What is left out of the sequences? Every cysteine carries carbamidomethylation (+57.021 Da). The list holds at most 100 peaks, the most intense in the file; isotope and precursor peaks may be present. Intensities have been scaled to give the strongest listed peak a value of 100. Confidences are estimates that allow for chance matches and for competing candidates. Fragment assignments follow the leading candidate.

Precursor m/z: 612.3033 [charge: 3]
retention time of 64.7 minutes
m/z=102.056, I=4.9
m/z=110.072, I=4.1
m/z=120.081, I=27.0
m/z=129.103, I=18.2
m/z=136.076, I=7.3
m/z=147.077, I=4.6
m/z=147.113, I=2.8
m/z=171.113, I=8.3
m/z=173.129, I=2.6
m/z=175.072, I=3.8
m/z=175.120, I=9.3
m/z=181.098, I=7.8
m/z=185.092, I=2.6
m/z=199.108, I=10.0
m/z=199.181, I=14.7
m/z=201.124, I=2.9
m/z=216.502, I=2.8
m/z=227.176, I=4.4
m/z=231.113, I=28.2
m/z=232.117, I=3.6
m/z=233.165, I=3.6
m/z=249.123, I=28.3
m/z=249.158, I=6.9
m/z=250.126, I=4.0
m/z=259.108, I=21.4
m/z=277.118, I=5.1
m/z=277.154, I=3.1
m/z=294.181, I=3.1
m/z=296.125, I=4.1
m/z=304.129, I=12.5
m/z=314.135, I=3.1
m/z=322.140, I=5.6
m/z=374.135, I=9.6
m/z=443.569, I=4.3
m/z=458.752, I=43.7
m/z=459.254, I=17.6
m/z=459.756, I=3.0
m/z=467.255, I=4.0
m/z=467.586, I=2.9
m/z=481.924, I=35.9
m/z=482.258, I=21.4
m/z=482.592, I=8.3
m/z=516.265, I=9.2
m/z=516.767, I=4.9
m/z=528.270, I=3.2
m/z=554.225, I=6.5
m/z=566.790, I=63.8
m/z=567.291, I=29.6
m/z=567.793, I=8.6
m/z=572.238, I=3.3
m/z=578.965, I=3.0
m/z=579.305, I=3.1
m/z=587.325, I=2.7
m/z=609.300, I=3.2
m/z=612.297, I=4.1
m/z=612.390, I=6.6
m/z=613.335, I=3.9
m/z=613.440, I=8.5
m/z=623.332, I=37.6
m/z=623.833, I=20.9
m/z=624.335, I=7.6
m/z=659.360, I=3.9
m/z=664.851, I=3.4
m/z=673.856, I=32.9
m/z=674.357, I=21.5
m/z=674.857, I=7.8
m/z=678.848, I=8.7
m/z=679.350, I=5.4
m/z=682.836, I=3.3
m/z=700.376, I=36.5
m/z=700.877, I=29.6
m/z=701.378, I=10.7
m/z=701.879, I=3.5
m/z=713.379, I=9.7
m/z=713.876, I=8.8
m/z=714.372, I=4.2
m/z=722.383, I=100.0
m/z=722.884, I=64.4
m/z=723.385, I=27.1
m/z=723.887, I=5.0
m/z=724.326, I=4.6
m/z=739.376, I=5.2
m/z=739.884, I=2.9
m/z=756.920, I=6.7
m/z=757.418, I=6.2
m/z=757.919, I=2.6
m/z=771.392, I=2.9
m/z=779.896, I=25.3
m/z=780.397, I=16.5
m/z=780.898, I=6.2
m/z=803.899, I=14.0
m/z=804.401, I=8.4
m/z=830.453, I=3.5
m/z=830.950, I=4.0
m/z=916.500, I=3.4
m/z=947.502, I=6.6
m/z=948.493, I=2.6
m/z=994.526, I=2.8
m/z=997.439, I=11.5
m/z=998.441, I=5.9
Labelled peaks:
y1	175.120
y6	659.360
y9	916.500
y9 2+	458.752
y10 2+	516.265
y11 2+	566.790
y12 2+	623.332
y13 2+	673.856
y14 2+	722.383
y14 3+	481.924
y15 2+	779.896
b2	277.118
y13-H2O 2+	664.851
y14-H2O 2+	713.379
b2-H2O	259.108
b3-H2O	374.135
b5-H2O	572.238
a1	102.056
a2	249.123
internal PT-CO	171.113
internal SL-CO	173.129
internal PT-H2O	181.098
internal PS	185.092
internal PT	199.108
internal SL	201.124
internal DPT-H2O	296.125
internal DPT	314.135
internal PTITD	528.270
immonium F	120.081
a2 13C	250.126
y9 2+ 13C	459.254
y9 2+ 13C2	459.756
y14 3+ 13C	482.258
y14 3+ 13C2	482.592
y10 2+ 13C	516.767
y11 2+ 13C	567.291
y11 2+ 13C2	567.793
y12 2+ 13C	623.833
y12 2+ 13C2	624.335
y13 2+ 13C	674.357
y13 2+ 13C2	674.857
y14-H2O 2+ 13C	713.876
y14-H2O 2+ 13C2	714.372
y14 2+ 13C	722.884
y14 2+ 13C2	723.385
y14 2+ 13C3	723.887
y15 2+ 13C	780.397
y15 2+ 13C2	780.898
Best hit: EFDPTITDGSLSGPSRR (99%)
Mass error: +1.3 ppm | Share of listed intensity explained: 69% | Cleavages seen: 9 of 16 | From protein: Caldesmon 1 (Cald1, E9QA15) | Measured neutral mass: 1833.888 Da | Order not shown by the fragments: E1-F2, G9-L11, S12-R16

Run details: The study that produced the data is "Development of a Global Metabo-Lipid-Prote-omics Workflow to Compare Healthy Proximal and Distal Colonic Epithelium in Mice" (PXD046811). Sample: Mus musculus. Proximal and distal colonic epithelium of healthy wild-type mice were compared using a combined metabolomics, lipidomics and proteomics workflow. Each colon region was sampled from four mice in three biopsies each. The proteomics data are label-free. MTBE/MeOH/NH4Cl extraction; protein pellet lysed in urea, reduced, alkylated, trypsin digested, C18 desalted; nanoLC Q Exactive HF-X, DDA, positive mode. Sample conditions: genotype: wild type; health: healthy. The peptides result from digestion with trypsin. Which instrument and fragmentation? Q Exactive HF-X and HCD.